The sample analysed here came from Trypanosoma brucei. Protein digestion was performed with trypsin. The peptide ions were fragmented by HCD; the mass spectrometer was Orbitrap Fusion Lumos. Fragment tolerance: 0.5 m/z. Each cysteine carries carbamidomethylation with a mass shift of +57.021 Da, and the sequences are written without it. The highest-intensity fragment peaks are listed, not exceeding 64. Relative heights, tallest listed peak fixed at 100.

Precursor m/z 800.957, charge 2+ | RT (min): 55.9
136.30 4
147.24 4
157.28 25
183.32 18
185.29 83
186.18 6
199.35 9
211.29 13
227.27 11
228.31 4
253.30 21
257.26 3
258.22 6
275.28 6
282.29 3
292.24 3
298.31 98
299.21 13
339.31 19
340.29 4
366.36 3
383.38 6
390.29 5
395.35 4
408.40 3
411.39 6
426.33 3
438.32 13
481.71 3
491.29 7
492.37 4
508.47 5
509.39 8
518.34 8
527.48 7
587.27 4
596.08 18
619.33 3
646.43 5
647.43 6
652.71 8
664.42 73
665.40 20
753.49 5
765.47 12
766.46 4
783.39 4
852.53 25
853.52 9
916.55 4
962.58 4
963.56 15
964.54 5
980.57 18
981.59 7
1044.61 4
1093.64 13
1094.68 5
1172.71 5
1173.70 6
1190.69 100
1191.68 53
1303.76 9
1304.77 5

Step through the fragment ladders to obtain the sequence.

In neutral form, the 2+ precursor at m/z 800.957 has a mass of 1599.899 Da.

For the y series, read from the C-terminus and start from water plus a proton (19.018):
y1 147.24: +128.22 = K/Q
y2 275.28: +128.04 = K/Q
y3 438.32: +163.04 = Y
y5 664.42: +226.10 = a gap that fits E + P, or L/I + L/I (order open)
y6 765.47: +101.05 = T
y7 852.53: +87.06 = S
y8 980.57: +128.04 = K/Q
y9 1093.64: +113.07 = L/I
y10 1190.69: +97.05 = P
y11 1303.76: +113.07 = L/I
Going from the last y ion to the whole peptide (MH+): 297.15 = a gap that fits C(+57.02) + H (order open)

Stepping through the b ions from the N-terminus, beginning from a proton (1.007):
b2 185.29: +184.28 = a gap that fits A + L/I, or P + S (order open)
b3 298.31: +113.02 = L/I
b4 411.39: +113.08 = L/I
b5 508.47: +97.08 = P

These steps get as far as <gap 184.28>LLPL(K/Q)ST<gap 226.10>Y(K/Q)(K/Q), leaving the gaps open. L = Leu or Ile.

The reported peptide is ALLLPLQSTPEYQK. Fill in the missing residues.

AL accounts for the 184.28 gap (calc. 184.121).
PE accounts for the 226.10 gap (calc. 226.095).
Peptide mass: 1599.887 Da (calculated).

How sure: 99%
Fragment matches:
| m/z | ion |
|---|---|
| 136.30 | Y immonium |
| 147.24 | y1 |
| 157.28 | a2 |
| 185.29 | b2 |
| 257.26 | y2-H2O |
| 258.22 | y2-NH3 |
| 275.28 | y2 |
| 298.31 | b3 |
| 383.38 | a4 |
| 411.39 | b4 |
| 438.32 | y3 |
| 508.47 | b5 |
| 596.08 | y10(2+) |
| 646.43 | y5-H2O |
| 647.43 | y5-NH3 |
| 664.42 | y5 |
| 665.40 | y5 M+1 |
| 765.47 | y6 |
| 766.46 | y6 M+1 |
| 852.53 | y7 |
| 853.52 | y7 M+1 |
| 962.58 | y8-H2O |
| 963.56 | y8-NH3 |
| 964.54 | y8-NH3 M+1 |
| 980.57 | y8 |
| 981.59 | y8 M+1 |
| 1093.64 | y9 |
| 1094.68 | y9 M+1 |
| 1172.71 | y10-H2O |
| 1173.70 | y10-NH3 |
| 1190.69 | y10 |
| 1191.68 | y10 M+1 |
| 1303.76 | y11 |
| 1304.77 | y11 M+1 |